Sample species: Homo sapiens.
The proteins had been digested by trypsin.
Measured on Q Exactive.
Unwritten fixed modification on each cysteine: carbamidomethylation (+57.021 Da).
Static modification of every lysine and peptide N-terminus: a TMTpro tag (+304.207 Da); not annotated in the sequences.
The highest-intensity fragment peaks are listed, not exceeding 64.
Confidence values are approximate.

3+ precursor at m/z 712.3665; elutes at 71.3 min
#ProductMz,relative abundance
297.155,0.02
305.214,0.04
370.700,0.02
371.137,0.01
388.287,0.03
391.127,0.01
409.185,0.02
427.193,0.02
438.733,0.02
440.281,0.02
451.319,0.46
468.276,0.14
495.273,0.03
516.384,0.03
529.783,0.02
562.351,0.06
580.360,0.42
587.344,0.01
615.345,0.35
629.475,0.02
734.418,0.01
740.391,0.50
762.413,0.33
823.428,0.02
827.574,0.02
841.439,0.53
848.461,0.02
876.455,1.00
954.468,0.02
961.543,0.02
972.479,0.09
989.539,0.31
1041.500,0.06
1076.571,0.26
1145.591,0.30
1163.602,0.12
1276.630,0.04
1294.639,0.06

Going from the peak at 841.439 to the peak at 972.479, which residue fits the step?
A residue mass of 131.040, that of methionine (M), matches the observed gap of 131.040.

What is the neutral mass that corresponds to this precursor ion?
The m/z less the proton mass (1.00728), all multiplied by 3, is 2134.078 Da.

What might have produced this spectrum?
YFFNLSSMTCEK
ID confidence: 99%
Alternatives: none

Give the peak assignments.
305.214: tag ion
370.700: y3++
391.127: int. TCE
409.185: int. FFN
440.281: a1
451.319: y1
468.276: b1
562.351: y2-H2O
580.360: y2
587.344: a2
615.345: b2
734.418: a3
740.391: y3
762.413: b3
823.428: y4-H2O
841.439: y4
848.461: a4
876.455: b4
954.468: y5-H2O
961.543: a5
972.479: y5
989.539: b5
1041.500: y6-H2O
1076.571: b6
1145.591: b7-H2O
1163.602: b7
1276.630: b8-H2O
1294.639: b8

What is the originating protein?
Tissue factor pathway inhibitor 2 (TFPI2, P48307), residues 113 to 124.